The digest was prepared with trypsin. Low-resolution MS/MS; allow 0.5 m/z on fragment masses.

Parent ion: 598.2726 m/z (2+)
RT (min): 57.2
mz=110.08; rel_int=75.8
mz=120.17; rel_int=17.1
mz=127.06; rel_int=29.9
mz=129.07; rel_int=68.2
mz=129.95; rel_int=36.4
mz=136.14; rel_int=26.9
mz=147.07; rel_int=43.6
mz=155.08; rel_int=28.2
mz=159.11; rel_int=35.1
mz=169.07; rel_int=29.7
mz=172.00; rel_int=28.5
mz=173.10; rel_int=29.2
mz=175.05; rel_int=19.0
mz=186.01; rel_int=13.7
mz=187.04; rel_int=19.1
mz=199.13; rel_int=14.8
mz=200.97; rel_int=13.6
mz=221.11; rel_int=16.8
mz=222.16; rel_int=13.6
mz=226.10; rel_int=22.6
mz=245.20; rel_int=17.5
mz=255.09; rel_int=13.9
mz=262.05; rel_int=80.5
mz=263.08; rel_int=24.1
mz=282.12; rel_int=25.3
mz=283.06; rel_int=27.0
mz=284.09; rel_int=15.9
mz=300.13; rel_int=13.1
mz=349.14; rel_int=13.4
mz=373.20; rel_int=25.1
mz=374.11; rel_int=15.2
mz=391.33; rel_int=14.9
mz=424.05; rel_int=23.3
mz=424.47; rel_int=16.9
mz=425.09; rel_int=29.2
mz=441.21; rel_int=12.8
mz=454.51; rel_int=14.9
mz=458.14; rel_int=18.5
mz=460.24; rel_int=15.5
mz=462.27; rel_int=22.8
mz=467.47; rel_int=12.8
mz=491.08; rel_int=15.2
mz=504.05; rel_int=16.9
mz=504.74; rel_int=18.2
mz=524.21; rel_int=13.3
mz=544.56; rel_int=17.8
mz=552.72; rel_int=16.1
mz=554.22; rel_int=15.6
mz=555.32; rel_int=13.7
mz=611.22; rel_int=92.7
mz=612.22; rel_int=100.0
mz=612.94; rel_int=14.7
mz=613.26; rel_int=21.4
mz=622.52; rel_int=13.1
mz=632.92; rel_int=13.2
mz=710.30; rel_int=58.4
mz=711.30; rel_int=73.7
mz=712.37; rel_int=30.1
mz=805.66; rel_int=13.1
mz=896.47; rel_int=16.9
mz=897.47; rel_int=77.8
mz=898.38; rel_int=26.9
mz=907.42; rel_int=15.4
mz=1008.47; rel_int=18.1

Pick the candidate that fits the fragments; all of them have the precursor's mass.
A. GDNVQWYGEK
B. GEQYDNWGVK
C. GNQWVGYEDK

Candidate C.

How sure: confident, 99%
Peaks accounted for: y(1)-H2O 129.07; imm. Y 136.14; y(1) 147.07; b(2)-NH3 155.08; imm. W 159.11; b(2) 172.00; y(2) 262.05; b(3)-H2O 282.12; b(3)-NH3 283.06; b(3) 300.13; a(4) 458.14; y(4) 554.22; y(5) 611.22; y(6) 710.30; y(7) 896.47